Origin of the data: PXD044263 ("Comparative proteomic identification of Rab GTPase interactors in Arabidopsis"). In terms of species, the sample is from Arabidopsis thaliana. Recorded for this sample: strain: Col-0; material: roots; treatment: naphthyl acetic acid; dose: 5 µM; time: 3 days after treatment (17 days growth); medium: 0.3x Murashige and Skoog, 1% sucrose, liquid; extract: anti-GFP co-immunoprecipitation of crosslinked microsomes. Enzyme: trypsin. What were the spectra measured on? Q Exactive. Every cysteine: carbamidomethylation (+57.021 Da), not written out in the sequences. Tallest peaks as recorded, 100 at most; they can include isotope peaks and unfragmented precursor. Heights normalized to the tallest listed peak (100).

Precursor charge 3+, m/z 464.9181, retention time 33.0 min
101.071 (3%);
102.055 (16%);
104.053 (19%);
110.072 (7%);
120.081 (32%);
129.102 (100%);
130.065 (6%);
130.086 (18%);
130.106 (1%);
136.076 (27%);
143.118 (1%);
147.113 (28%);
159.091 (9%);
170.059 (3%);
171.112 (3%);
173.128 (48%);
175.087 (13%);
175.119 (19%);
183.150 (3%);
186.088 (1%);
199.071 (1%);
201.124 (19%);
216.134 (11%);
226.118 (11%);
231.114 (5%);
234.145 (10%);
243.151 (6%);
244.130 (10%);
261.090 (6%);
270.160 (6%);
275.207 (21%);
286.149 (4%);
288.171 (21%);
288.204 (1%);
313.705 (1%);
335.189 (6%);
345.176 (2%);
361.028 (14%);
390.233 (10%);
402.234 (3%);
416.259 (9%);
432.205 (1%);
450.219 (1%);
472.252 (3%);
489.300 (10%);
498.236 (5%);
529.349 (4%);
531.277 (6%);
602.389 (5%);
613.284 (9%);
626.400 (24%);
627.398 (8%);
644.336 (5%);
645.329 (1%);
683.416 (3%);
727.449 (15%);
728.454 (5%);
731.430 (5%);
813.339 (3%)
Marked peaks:
147.113 y1 +K
275.207 y2 +K
390.233 y3 +D
489.300 y4 +V
602.389 y5 +I
731.430 y6 +E
216.134 b2 +SK
345.176 b3 +E
432.205 b4 +S
531.277 b5 +V
129.102 y1-H2O
130.086 y1-NH3
102.055 immonium E
104.053 immonium M
130.106 y1-H2O+i
Candidates:
1) SKESVMEIVDKK, probability 99%
Modified residues: none
Elemental formula: C59H105N15O21S
Calculated monoisotopic mass: 1391.7330 Da
Matched intensity: 39%
Bonds covered: 10 of 11